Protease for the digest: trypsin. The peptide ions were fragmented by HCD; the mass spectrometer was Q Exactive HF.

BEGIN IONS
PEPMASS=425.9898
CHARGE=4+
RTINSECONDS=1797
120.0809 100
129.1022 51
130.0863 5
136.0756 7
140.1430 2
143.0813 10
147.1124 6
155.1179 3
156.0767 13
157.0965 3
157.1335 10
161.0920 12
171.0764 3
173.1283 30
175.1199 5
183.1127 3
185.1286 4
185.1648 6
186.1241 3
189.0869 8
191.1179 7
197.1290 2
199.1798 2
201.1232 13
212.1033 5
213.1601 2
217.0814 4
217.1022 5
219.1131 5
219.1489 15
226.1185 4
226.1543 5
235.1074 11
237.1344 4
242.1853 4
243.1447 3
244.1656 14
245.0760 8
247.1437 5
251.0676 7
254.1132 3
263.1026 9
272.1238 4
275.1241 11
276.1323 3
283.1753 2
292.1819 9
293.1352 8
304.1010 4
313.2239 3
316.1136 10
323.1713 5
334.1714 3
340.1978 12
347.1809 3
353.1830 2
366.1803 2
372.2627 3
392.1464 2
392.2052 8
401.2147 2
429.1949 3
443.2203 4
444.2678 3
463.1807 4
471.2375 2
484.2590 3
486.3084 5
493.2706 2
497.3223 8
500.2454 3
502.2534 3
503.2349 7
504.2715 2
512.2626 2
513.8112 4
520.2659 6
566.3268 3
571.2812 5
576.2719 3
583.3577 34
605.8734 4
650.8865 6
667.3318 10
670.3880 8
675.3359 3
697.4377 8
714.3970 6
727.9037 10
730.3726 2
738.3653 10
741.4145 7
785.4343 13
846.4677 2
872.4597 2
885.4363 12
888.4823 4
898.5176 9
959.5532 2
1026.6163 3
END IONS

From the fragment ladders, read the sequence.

Since the precursor at m/z 425.9898 has charge 4+, its neutral mass is 1699.930 Da.

Beginning at water plus a proton (19.018), read the y ions from the C-terminus:
y1 147.1124: +128.0946 = K
y2 244.1656: +97.0532 = P
y3 372.2627: +128.0971 = K
y4 486.3084: +114.0457 = N
y5 583.3577: +97.0493 = P
y6 714.3970: +131.0393 = M
y7 785.4343: +71.0373 = A
y8 898.5176: +113.0833 = L/I
y9 1026.6163: +128.0987 = K
Delta mass, final y ion to intact peptide (MH+): 674.32 = an unresolved gap

The b series goes from the N-terminus, and its starting value is a proton (1.007):
b2 247.1437: +246.1364 = a gap that fits F + V (order open)
b ion 675.3359: +428.1922 = an unresolved gap

These singly charged ions give only part of the sequence: (246.1364 Da)(428.1922 Da)KLAMPNKPK. Read L as L or I.

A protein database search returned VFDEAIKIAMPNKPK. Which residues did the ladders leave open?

The gap of 246.1364 is VF, calculated 246.137.
The gap of 428.1922 is DEAI, calculated 428.191.
The peptide's calculated mass is 1699.933 Da.

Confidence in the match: confident
Explained peaks:
147.1124: y1+
244.1656: y2+
372.2627: y3+
486.3084: y4+
583.3577: y5+
292.1819: y5++
714.3970: y6+
785.4343: y7+
898.5176: y8+
1026.6163: y9+
513.8112: y9++
605.8734: y11++
670.3880: y12++
727.9037: y13++
247.1437: b2+
675.3359: b6+
129.1022: y1-H2O+
130.0863: y1-NH3+
226.1543: y2-H2O+
566.3268: y5-NH3+
219.1489: a2+
334.1714: a3+
313.2239: int(AIK)
316.1136: int(DEA)
340.1978: int(PNK)
392.1464: int(FDE)
429.1949: int(DEAI)
444.2678: int(KIAM)
463.1807: int(FDEA)
471.2375: int(MPNK)
120.0809: imm(F)